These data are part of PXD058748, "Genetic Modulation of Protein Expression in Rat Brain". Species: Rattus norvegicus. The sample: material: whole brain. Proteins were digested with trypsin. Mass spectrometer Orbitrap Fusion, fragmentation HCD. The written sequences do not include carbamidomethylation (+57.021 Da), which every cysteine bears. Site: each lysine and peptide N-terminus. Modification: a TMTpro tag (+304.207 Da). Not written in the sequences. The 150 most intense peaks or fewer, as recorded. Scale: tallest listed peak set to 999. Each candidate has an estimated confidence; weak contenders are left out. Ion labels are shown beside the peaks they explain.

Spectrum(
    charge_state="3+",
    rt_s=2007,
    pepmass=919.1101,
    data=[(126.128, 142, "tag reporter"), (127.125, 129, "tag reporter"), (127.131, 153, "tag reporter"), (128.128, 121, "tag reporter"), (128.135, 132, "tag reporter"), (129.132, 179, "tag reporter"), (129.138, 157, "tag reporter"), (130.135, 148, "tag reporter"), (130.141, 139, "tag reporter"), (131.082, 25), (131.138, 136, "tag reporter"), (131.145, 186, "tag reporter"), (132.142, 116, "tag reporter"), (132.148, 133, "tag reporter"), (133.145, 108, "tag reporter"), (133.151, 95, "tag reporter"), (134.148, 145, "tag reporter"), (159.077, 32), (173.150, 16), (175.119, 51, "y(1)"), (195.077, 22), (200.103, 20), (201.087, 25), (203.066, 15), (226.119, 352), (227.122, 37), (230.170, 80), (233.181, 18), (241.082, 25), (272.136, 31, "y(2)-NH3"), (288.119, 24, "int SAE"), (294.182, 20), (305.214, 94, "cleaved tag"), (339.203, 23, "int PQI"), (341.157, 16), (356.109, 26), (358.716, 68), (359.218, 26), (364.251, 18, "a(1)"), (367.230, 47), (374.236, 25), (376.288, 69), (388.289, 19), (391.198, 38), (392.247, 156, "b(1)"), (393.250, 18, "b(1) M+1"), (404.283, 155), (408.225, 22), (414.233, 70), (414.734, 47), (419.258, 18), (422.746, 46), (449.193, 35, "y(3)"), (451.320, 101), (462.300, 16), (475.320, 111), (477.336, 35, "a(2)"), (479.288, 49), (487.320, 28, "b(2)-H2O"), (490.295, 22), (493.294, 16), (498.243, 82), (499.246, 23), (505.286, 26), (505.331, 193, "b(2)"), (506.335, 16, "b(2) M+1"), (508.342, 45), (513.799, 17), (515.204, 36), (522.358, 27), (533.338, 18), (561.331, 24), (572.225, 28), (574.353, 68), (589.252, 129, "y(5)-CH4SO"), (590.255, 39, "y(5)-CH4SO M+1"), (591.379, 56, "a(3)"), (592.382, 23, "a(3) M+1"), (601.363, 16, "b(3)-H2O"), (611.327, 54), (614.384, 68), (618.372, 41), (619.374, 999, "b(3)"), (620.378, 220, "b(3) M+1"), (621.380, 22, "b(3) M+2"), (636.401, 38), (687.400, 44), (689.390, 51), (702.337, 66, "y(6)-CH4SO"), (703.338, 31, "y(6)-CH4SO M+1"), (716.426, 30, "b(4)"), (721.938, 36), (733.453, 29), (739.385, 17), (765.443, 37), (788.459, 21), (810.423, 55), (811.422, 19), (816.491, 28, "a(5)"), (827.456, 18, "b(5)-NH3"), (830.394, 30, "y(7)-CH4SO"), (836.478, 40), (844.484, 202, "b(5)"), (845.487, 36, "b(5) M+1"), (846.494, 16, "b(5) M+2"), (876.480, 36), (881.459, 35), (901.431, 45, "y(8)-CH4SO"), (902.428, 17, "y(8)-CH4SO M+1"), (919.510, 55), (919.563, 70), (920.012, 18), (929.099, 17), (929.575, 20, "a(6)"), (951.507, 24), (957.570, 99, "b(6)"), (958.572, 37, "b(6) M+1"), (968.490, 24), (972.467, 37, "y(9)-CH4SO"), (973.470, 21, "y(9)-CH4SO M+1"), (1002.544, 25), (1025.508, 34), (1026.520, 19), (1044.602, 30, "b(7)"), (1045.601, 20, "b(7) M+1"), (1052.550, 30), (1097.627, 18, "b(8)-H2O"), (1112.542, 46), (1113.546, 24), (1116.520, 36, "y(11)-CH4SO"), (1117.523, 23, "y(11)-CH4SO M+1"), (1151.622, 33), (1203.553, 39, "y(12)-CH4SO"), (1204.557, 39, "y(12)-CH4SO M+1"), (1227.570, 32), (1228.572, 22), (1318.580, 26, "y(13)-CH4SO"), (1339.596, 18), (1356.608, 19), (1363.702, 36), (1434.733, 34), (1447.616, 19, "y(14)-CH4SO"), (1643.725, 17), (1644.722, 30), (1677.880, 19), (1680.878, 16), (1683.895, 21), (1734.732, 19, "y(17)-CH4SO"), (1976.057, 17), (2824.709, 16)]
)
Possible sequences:
#1 SLNPQISAEEDSGSAAQLGM[+15.9949]CNR (0.90)
Modifications: oxidation on M20
Calculated mass: 2754.2873 Da
Error: +7.7 ppm
Protein match: Huntingtin (Htt, P51111)
Observed mass: 2754.308 Da